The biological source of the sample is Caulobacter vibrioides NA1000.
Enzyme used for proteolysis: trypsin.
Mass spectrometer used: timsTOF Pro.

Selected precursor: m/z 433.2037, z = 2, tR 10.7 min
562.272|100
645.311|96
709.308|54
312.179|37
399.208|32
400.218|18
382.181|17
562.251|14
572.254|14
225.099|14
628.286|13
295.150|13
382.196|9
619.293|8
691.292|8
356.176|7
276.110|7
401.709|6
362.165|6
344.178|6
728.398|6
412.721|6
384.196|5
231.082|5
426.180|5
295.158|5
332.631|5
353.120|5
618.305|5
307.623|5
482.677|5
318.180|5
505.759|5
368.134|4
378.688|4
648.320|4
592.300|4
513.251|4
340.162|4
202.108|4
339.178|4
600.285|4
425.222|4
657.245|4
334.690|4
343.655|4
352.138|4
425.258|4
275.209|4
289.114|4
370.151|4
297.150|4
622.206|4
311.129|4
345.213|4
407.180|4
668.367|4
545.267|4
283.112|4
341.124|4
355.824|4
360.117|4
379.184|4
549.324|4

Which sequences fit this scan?
GVM[Oxidation]YSHR (confidence 0.99)

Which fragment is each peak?
312.179: y2; 399.208: y3; 562.272: y4; 709.308: y5; 691.292: b6; 295.150: y2-NH3; 382.181: y3-NH3; 645.311: y5-CH4SO